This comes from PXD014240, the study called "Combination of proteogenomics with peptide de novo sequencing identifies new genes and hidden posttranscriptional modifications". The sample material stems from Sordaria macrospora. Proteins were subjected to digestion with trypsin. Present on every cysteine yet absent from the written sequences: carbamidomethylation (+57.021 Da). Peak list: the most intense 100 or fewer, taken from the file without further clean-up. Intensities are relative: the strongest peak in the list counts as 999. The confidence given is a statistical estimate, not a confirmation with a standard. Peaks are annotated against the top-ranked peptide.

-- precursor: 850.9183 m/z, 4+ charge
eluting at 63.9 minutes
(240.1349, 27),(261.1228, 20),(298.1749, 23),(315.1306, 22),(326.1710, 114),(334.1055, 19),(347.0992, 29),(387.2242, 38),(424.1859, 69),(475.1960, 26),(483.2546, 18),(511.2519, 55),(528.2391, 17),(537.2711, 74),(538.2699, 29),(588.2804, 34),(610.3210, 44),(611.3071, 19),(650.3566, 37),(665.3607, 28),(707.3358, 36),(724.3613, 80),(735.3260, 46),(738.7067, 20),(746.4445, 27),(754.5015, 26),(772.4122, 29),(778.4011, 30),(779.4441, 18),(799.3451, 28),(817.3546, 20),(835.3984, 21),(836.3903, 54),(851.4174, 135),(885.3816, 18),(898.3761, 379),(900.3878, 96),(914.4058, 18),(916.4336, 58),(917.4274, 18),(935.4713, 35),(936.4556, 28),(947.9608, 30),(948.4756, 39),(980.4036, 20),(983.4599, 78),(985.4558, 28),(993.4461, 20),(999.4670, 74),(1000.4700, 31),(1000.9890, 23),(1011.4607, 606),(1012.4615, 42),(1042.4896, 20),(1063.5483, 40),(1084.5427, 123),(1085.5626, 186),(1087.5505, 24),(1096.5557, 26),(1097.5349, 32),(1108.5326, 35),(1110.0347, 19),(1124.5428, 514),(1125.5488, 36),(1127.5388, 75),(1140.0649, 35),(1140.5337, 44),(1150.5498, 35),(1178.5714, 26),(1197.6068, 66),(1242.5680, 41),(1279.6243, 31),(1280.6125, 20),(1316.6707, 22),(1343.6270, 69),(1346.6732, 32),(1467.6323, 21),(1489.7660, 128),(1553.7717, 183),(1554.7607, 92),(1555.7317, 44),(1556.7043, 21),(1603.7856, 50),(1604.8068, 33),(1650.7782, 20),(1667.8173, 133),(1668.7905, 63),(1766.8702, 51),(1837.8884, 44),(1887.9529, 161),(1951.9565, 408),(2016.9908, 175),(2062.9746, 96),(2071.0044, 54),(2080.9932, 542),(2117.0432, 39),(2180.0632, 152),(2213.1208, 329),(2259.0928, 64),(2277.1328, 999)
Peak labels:
| m/z | ion |
|---|---|
| 799.3451 | y6 |
| 900.3878 | y7 |
| 999.4670 | y8 |
| 1127.5388 | y9 |
| 1242.5680 | y10 |
| 1343.6270 | y11 |
| 1553.7717 | y13 |
| 1667.8173 | y14 |
| 1766.8702 | y15 |
| 1837.8884 | y16 |
| 947.9608 | y17++ |
| 1951.9565 | y18 |
| 2080.9932 | y19 |
| 2180.0632 | y20 |
| 2277.1328 | y21 |
| 347.0992 | b3 |
| 475.1960 | b4 |
| 735.3260 | b6 |
| 898.3761 | b7 |
| 1011.4607 | b8 |
| 1124.5428 | b9 |
| 611.3071 | b10++ |
| 261.1228 | y4-NH3++ |
| 836.3903 | y7-CH4SO |
| 1063.5483 | y9-CH4SO |
| 1279.6243 | y11-CH4SO |
| 1489.7660 | y13-CH4SO |
| 1650.7782 | y14-NH3 |
| 1887.9529 | y18-CH4SO |
| 2016.9908 | y19-CH4SO |
| 2062.9746 | y19-H2O |
| 2213.1208 | y21-CH4SO |
| 2259.0928 | y21-H2O |
| 993.4461 | b8-H2O |
| 983.4599 | a8 |
| 1096.5557 | a9 |
| 315.1306 | int. EGGA |
| 326.1710 | int. PVE |
| 424.1859 | int. PYY |
| 511.2519 | int. PVEGGA |
| 537.2711 | int. PYYI |
| 650.3566 | int. PYYII |
| 538.2699 | int. PYYI 13C |
| 1000.4700 | y8 13C |
| 1012.4615 | b8 13C |
| 1125.5488 | b9 13C |
Best candidate: GCEKPYYIIPVEGGAVNPLTDKVTNM(+15.99)AYER [0.99]
Formula: C150H234N38O48S2 | Calculated mass: 3399.6479 Da | Error: -1.1 ppm | Intensity explained: 75% | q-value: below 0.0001 | Source protein: Methyltransferase (SMACR_07006, A0A8S8ZRQ7) | Measured neutral mass: 3399.644 Da